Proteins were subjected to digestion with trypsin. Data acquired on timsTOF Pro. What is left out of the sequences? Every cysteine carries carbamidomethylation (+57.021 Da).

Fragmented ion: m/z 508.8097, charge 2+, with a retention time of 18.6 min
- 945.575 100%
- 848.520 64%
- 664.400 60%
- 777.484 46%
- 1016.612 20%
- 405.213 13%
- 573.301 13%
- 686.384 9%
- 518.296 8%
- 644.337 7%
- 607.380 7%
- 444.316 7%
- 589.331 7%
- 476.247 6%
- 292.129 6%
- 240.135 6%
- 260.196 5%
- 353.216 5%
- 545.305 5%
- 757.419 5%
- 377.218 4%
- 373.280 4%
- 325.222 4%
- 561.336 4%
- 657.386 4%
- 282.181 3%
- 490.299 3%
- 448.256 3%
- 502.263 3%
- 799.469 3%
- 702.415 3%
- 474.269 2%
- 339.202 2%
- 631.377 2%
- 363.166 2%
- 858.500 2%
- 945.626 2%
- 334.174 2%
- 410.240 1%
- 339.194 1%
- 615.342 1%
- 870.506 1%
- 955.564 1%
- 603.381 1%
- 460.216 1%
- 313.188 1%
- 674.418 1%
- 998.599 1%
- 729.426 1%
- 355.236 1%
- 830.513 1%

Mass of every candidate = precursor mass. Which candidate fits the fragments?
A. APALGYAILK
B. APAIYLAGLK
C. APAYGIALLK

A
The matched b and y ions number 15 for A, 9 for B and 12 for C.

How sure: 99%
Explained peaks:
240.135,b3
260.196,y2
282.181,int PAL
292.129,int GYA
325.222,a4
334.174,int LGY
339.202,int PALG
353.216,b4
373.280,y3
405.213,int ALGY
410.240,b5
444.316,y4
502.263,int PALGY
545.305,a6
573.301,b6
607.380,y5
644.337,b7
664.400,y6
729.426,a8
757.419,b8
777.484,y7
848.520,y8
870.506,b9
945.575,y9
1016.612,prec